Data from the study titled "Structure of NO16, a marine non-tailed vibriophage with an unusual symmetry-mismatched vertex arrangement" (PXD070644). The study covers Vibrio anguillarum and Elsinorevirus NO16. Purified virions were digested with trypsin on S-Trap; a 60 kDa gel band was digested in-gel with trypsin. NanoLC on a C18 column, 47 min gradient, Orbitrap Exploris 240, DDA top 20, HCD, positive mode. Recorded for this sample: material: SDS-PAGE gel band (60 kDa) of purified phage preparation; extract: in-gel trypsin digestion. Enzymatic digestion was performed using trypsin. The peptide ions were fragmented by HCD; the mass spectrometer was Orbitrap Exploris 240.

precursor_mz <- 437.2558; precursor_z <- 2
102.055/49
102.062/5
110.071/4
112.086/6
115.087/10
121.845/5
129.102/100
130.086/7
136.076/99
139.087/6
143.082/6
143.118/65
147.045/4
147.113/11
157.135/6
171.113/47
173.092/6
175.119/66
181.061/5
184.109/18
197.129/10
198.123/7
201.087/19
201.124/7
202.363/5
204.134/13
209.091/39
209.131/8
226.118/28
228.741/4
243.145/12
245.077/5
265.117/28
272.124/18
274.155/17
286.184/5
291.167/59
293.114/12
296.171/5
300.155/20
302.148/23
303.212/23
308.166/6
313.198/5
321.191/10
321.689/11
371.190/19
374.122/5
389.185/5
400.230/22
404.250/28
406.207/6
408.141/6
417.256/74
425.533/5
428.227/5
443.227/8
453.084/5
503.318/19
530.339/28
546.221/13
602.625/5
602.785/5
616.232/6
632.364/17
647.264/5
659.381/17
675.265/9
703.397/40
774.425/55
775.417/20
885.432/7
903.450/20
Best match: VAAEVISGK (very high)
PTMs: none
Formula: C38H68N10O13
Calculated monoisotopic mass: 872.4967 Da
Precursor mass error: +0.4 ppm
Backbone bonds with an ion: 7 of 8
Protein match: Dihydrolipoyl dehydrogenase (lpdA, A0A191W1L6)
Taxon: Vibrio anguillarum
Measured neutral mass: 872.497 Da
Cleavage: one end was not made by the enzyme
Order not fixed by the main ion series: V1-A2
Fragment annotation:
102.06 E immonium
129.10 y(1)-H2O
130.09 y(1)-NH3
143.12 a(2)
147.11 y(1)
171.11 b(2)
204.13 y(2)
272.12 internal-AAE
291.17 y(3)
300.16 internal-AEV
371.19 b(4)
404.25 y(4)
503.32 y(5)
632.36 y(6)
703.40 y(7)